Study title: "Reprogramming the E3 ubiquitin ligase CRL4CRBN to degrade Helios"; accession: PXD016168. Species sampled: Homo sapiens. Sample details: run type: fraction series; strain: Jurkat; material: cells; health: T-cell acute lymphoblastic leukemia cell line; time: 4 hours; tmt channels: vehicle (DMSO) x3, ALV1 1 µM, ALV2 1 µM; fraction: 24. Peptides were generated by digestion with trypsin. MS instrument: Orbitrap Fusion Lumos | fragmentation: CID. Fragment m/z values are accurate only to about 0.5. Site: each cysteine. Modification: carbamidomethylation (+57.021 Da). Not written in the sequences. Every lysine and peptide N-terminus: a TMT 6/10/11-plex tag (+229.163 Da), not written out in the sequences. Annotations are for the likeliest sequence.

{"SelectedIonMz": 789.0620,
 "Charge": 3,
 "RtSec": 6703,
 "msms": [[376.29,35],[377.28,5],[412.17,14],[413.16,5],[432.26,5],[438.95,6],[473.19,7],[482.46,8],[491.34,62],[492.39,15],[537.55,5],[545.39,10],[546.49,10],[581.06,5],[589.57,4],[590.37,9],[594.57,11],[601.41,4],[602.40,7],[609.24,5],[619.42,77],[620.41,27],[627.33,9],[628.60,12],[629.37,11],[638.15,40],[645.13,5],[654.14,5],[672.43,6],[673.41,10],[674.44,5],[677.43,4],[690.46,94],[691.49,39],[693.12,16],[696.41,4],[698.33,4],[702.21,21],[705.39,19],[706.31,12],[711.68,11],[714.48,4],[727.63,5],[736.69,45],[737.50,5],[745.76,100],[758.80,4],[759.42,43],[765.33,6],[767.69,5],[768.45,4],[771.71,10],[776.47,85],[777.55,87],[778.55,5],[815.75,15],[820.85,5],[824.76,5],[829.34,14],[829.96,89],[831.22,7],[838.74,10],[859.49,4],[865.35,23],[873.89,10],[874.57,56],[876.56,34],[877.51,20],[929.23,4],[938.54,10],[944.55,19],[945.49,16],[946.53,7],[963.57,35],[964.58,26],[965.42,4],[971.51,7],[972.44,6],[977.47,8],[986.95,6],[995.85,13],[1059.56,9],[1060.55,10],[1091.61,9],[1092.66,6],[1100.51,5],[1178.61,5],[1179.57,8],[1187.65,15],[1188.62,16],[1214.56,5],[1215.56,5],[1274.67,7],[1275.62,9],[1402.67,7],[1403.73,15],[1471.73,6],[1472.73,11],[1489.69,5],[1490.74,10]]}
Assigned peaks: 376.29 y1+; 377.28 y1+ isotope; 432.26 b2+; 482.46 y6++; 491.34 y2+; 492.39 y2+ isotope; 545.39 b3+; 546.49 y7++; 594.57 b9++; 601.41 y3-H2O+; 602.40 y3-NH3+; 619.42 y3+; 620.41 y3+ isotope; 638.15 b10++; 672.43 y4-H2O+; 673.41 y4-NH3+; 674.44 y4-NH3+ isotope; 677.43 a4+; 690.46 y4+; 691.49 y4+ isotope; 693.12 b11-H2O++; 705.39 b4+; 711.68 y10++; 736.69 b12-H2O++; 745.76 b12++; 776.47 b5+; 838.74 b13++; 859.49 y5-NH3+; 873.89 b14++; 876.56 y5+; 877.51 y5+ isotope; 944.55 b7+; 963.57 y6+; 964.58 y6+ isotope; 995.85 b16++; 1059.56 b8+; 1091.61 y7+; 1092.66 y7+ isotope; 1178.61 y8+; 1187.65 b9+; 1274.67 b10+; 1402.67 b11+; 1403.73 y10-H2O+; 1471.73 b12-H2O+; 1472.73 b12-NH3+; 1489.69 b12+
Plausible peptides:
* MALCAPADQSQSWAQDK: 0.99
Mods: only the fixed ones
Formula: C95[13C]8H163N25[15N]2O32S2
Theoretical neutral mass: 2364.1608 Da
Error: +1.4 ppm
Explained intensity: 60%
Bonds covered: 14 of 16
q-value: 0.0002
Taxon: Homo sapiens